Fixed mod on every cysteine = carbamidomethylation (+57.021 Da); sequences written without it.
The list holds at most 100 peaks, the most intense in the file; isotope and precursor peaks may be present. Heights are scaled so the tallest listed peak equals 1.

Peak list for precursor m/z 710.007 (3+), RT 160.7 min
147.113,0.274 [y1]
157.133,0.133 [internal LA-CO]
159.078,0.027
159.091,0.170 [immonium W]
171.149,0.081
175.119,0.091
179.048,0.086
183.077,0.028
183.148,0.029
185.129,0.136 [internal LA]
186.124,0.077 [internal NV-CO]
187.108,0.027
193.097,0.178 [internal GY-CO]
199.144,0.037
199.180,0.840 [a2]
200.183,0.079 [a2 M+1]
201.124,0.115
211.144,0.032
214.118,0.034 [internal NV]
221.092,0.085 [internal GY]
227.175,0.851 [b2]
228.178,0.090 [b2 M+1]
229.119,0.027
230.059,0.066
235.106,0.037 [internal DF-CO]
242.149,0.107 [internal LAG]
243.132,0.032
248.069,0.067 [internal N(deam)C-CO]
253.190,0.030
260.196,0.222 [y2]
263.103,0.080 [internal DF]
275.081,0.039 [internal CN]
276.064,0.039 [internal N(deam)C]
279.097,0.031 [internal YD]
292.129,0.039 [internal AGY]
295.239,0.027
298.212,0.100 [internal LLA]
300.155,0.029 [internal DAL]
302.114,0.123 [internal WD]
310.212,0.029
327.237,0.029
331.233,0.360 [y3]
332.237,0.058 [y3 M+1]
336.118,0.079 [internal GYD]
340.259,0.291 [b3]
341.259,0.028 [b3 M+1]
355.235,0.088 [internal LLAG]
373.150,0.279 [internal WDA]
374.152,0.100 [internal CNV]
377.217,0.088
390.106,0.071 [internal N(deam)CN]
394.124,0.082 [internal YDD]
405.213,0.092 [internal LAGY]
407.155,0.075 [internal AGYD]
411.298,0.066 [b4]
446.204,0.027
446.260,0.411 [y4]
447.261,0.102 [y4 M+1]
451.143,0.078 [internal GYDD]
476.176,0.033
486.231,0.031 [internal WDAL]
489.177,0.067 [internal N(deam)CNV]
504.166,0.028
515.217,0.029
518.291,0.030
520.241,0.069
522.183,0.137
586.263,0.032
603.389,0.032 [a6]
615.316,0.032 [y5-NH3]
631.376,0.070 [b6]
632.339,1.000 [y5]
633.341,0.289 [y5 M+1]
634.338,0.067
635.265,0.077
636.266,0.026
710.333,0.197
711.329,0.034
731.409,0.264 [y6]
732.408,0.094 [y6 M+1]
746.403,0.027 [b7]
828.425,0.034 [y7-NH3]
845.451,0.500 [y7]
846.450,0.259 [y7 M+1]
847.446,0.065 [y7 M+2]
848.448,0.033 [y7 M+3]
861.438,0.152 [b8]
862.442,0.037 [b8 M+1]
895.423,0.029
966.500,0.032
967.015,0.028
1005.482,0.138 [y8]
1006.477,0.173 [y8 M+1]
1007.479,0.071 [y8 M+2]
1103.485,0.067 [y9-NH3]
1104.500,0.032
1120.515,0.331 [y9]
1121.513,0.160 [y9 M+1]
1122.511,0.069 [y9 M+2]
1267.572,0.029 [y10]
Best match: LLLAGYDDFN(deam)CNVWDALK [almost certain]
Modified residues: deamidation on N10
Molecular formula: C97H142N22O30S
Monoisotopic mass: 2126.9983 Da
Explained intensity: 85%
Protein's organism: Mus musculus

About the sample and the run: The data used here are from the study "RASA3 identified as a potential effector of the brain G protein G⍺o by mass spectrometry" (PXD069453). Sample species: Mus musculus. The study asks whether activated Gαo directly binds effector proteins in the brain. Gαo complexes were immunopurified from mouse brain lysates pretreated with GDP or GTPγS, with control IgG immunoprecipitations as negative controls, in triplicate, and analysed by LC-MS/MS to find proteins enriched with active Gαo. Sample details: material: whole brain lysate immunoprecipitate; treatment: anti-Gαo IP, GDP; dose: 100 µM nucleotide; extract: gel plug in-gel tryptic digest. Protease used: trypsin. The measurements used Q Exactive Plus as the mass spectrometer and HCD for fragmentation.